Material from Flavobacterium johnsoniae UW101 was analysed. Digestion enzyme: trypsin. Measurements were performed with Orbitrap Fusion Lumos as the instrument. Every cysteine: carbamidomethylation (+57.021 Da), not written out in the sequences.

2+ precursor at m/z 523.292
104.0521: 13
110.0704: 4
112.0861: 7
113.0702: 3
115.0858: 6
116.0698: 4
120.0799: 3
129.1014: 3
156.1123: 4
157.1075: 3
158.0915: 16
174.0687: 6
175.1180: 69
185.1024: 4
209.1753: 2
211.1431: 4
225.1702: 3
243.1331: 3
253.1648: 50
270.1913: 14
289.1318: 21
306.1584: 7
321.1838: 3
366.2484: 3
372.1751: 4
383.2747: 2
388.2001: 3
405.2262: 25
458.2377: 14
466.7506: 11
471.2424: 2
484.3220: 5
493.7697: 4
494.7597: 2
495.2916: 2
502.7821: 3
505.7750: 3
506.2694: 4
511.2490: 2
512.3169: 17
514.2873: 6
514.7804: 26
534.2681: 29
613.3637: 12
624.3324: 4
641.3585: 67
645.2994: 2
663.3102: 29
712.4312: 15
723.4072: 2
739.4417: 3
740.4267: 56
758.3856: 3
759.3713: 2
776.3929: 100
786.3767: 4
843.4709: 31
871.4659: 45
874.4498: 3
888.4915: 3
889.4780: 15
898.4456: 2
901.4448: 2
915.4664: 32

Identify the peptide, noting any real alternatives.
{"IRLEEVMR": "confident, 99%"}

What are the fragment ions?
y6	776.3929
y1	175.1180
b5	641.3585
b6	740.4267
b2-NH3	253.1648
b7	871.4659
y7-NH3	915.4664
a7	843.4709
y4	534.2681
y5	663.3102
precursor-NH3++	514.7804
y3	405.2262
y2-NH3	289.1318
b4	512.3169
y1-NH3	158.0915
a6	712.4312
y7-NH3++	458.2377
b2	270.1913
M immonium	104.0521
a5	613.3637
y7++	466.7506
R-NH3 immonium	112.0861
y2	306.1584
precursor-H2O++	514.2873
a4	484.3220
internal LEE	372.1751
b5-NH3	624.3324
internal LE	243.1331
b3-NH3	366.2484
y3-NH3	388.2001
y6-H2O	758.3856
y1-H2O	157.1075
b5++	321.1838
y5-H2O	645.2994
b6-NH3	723.4072
b4-NH3	495.2916
b3	383.2747
internal LEEV	471.2424
y6-NH3	759.3713